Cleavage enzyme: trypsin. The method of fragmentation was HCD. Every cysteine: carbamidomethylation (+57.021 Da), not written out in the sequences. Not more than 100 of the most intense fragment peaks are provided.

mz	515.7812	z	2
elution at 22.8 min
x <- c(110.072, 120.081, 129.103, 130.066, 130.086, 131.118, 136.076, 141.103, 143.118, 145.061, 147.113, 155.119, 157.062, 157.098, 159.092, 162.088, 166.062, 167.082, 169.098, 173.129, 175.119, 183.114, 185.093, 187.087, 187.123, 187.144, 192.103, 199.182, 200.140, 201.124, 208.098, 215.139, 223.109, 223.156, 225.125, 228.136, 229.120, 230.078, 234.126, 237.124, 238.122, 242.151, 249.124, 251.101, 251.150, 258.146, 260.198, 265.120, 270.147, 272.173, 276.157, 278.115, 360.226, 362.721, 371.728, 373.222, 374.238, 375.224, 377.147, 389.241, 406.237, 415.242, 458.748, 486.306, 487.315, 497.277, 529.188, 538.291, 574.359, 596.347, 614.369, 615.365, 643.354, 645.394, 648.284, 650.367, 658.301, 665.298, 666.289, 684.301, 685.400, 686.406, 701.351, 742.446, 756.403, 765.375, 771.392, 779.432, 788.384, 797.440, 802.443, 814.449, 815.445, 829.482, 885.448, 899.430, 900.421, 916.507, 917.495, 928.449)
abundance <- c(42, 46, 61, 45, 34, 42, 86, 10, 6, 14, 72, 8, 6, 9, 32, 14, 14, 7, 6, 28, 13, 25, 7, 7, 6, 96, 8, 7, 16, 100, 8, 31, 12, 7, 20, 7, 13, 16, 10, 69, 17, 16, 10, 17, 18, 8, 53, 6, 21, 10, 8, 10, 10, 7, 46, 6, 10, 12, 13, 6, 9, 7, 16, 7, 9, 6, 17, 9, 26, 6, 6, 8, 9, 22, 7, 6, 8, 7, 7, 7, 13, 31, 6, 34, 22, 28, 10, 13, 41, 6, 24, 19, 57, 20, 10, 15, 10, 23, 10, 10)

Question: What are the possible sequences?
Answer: DISNNINLK
Match confidence: firm, 99%
Other contenders: none close

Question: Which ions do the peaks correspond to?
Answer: 129.10 y1-H2O, 130.09 y1-NH3, 147.11 y1, 201.12 a2, 229.12 b2, 260.20 y2, 374.24 y3, 487.32 y4, 802.44 y7

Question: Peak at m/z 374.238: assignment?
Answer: Ion y3 is the peak at m/z 374.238: the last 3 residues (NLK), charge 1+.

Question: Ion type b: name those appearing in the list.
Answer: b2.

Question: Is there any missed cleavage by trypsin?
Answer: No missed sites.

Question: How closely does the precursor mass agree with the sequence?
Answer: +2.3 ppm, based on a calculated m/z of 515.7800.